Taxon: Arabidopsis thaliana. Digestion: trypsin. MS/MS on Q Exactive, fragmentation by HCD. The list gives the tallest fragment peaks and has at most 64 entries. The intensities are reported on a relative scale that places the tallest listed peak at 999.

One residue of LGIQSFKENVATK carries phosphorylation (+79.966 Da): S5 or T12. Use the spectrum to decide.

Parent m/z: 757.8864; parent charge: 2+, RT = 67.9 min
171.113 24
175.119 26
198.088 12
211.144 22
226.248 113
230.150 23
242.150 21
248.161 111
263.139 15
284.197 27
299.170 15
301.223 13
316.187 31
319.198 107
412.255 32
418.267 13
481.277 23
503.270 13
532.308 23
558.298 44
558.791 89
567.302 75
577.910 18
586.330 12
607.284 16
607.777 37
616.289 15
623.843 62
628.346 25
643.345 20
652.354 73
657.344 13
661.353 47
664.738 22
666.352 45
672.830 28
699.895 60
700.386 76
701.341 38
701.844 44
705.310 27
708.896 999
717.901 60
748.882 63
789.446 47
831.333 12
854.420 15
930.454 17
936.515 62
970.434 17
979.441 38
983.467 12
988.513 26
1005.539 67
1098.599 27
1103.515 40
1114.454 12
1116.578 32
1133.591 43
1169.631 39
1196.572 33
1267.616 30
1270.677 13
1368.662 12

There is a fit between y2 at 248.161, y3 at 319.198 and y8 at 936.515 and S5, and none between y2 at 248.161, y3 at 319.198 and y8 at 936.515 and T12. Result: site S5, LGIQS[Phospho]FKENVATK.

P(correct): 0.99
Assigned peaks: 248.161 = y2 | 319.198 = y3 | 418.267 = y4 | 532.308 = y5 | 661.353 = y6 | 789.446 = y7 | 936.515 = y8 | 1103.515 = y9 | 616.289 = y10^2+ | 672.830 = y11^2+ | 701.341 = y12^2+ | 171.113 = b2 | 284.197 = b3 | 412.255 = b4 | 854.420 = b7 | 983.467 = b8 | 1196.572 = b10 | 1267.616 = b11 | 1368.662 = b12 | 230.150 = y2-H2O | 643.345 = y6-H2O | 1005.539 = y9-H3PO4 | 503.270 = y9-H3PO4^2+ | 1133.591 = y10-H3PO4 | 567.302 = y10-H3PO4^2+ | 607.284 = y10-H2O^2+ | 607.777 = y10-NH3^2+ | 623.843 = y11-H3PO4^2+ | 652.354 = y12-H3PO4^2+ | 481.277 = b5-H3PO4 | 628.346 = b6-H3PO4 | 1098.599 = b10-H3PO4 | 1169.631 = b11-H3PO4 | 1270.677 = b12-H3PO4 | 708.896 = parent-H3PO4^2+ | 748.882 = parent-H2O^2+ | 242.150 = int(IQ) | 299.170 = int(GIQ) | 701.844 = y12^2+ isotope